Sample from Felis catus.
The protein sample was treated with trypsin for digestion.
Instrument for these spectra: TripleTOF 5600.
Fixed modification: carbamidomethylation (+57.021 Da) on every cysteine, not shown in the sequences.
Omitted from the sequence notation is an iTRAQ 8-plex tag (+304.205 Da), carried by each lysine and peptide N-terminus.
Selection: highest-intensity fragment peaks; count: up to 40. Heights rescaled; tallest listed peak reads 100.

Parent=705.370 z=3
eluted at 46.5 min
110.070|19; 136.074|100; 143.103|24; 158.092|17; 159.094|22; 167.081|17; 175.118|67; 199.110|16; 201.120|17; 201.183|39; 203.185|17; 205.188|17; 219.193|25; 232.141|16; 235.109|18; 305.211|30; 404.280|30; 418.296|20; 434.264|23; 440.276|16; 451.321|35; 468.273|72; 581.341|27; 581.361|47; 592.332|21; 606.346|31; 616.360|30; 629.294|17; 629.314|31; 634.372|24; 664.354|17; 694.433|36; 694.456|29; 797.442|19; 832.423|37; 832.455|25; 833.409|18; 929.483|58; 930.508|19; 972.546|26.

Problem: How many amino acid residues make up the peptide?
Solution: A total of 15 residues.

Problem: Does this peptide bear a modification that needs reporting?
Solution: Modifications to report: none.

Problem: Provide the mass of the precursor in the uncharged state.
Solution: Taking the proton mass 1.00728 off the m/z and then multiplying by 3 gives 2113.088 Da.

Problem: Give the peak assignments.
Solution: 175.12 -> y1, 606.35 -> y5, 832.42 -> y7, 929.48 -> y8, 629.31 -> y11++, 468.27 -> b1, 581.36 -> b2, 694.43 -> b3, 972.55 -> b5, 158.09 -> y1-NH3, 440.28 -> a1, 136.07 -> Y immonium, 305.21 -> whole tag

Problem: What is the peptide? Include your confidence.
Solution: YLLYDVNPPEGFNLR
Estimated confidence: 0.90
Next best: none

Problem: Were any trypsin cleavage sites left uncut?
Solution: None.

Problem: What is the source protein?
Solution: GDP-fucose protein O-fucosyltransferase 2 (POFUT2, A0ABI7ZTI0), residues 85 to 99.